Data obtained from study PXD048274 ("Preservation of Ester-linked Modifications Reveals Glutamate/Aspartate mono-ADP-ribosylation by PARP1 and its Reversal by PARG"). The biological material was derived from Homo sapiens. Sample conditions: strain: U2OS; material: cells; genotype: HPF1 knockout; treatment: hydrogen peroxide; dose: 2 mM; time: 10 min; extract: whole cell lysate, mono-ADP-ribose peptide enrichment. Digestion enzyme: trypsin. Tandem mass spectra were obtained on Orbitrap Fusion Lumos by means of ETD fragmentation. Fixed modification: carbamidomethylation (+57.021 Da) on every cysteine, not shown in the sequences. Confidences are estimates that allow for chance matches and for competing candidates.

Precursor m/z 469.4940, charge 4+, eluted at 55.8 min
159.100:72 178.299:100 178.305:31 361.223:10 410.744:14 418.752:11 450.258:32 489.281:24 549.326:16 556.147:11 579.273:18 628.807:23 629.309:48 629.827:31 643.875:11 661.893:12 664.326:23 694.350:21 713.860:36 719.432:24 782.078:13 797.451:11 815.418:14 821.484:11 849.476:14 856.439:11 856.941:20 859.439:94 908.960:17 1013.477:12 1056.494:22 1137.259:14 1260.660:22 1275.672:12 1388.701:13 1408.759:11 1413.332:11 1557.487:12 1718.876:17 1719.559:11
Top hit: FVPQEM(ox)GPHTVAVKYR - almost certain
Calculated mass: 1873.9509 Da | Share of listed intensity explained: 55% | Bonds covered: 10 of 15 | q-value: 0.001 | From protein: Filamin-C (FLNC, Q14315) | Measured neutral mass: 1873.947 Da
Fragment ions:
mz,ion
159.10,z1
361.22,c3
410.74,z7²⁺
450.26,z3
489.28,c4
549.33,z4
579.27,c10²⁺
628.81,c11²⁺
629.83,z11²⁺
664.33,c12²⁺
694.35,z12²⁺
713.86,c13²⁺
719.43,z6
821.48,z7+H
856.44,z15²⁺
856.94,z15²⁺ iso1
859.44,c15²⁺
1056.49,c9
1388.70,z12+H